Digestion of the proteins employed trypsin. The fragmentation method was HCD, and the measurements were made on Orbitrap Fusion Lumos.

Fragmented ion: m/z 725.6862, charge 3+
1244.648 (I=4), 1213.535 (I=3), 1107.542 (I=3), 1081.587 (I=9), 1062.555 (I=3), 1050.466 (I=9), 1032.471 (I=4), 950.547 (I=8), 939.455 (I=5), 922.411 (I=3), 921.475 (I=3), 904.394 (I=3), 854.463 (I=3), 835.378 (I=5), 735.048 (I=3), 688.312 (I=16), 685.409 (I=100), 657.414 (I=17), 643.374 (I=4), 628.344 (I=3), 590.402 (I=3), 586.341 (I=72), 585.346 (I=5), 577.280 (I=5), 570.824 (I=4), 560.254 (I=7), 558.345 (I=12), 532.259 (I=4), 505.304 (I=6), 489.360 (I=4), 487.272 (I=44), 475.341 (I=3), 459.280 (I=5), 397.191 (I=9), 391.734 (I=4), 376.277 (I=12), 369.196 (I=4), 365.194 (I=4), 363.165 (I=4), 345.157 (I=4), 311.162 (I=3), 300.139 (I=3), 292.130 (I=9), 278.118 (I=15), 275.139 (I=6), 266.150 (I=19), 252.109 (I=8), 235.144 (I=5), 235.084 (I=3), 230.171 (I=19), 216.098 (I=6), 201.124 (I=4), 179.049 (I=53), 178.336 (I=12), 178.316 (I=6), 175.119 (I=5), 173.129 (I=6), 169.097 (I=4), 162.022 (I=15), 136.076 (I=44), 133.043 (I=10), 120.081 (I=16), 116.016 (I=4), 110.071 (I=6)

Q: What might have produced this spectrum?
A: (+229.16)-AGEVVPPAMYQFSQYVC(+57.02) - 0.99

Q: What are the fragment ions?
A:
* 179.049 = y1
* 278.118 = y2
* 487.272 = b3
* 586.341 = b4
* 685.409 = b5
* 950.547 = b8
* 1081.587 = b9
* 1244.648 = b10
* 459.280 = a3
* 558.345 = a4
* 657.414 = a5
* 169.097 = internal PA
* 216.098 = internal SQ
* 266.150 = internal PPA
* 292.130 = internal YQ
* 300.139 = internal PAM
* 345.157 = internal QFS-H2O
* 363.165 = internal QFS
* 397.191 = internal PPAM
* 560.254 = internal PPAMY
* 688.312 = internal PPAMYQ
* 120.081 = F immonium
* 133.043 = C(cam) immonium
* 136.076 = Y immonium
* 230.171 = tag ion

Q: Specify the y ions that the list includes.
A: y1 and y2.

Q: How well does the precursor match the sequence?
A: The m/z should be 725.6866 in theory, so the error is -0.5 ppm.